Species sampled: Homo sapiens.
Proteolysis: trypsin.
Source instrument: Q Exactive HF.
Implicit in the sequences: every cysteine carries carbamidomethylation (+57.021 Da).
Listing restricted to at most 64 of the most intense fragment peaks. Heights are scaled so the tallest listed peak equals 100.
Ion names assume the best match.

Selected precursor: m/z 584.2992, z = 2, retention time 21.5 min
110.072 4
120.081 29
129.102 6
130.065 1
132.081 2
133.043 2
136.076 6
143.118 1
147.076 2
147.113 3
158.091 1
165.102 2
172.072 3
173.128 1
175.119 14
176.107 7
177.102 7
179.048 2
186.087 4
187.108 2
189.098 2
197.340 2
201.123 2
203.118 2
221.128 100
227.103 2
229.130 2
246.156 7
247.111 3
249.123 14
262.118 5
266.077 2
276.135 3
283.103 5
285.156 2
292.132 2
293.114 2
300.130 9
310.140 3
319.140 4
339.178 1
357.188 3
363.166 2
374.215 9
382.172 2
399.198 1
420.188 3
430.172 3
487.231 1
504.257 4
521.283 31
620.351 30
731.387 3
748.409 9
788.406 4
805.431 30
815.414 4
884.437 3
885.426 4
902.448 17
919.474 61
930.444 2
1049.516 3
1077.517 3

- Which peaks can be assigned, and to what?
  120.081 -> immonium F; 158.091 -> y1-17; 172.072 -> int NG; 175.119 -> y1; 186.087 -> int GQ; 221.128 -> a2; 229.130 -> y2-17; 246.156 -> y2; 249.123 -> b2; 262.118 -> int FN; 276.135 -> int FQ; 285.156 -> int GQV; 300.130 -> int NGQ; 319.140 -> int FNG; 357.188 -> y3-17; 363.166 -> b3; 374.215 -> y3; 399.198 -> int NGQV; 420.188 -> b4; 504.257 -> y4-17; 521.283 -> y4; 620.351 -> y5; 731.387 -> y6-17; 748.409 -> y6; 788.406 -> y7-17; 805.431 -> y7; 902.448 -> y8-17; 919.474 -> y8; 1049.516 -> y9-17

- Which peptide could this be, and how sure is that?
  TFNGQVFQAR
How sure: confident, 99%

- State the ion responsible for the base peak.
  m/z 221.128, ion a2, the first 2 residues (TF), charge 1+, minus CO.

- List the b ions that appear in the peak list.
  b2, b3 and b4.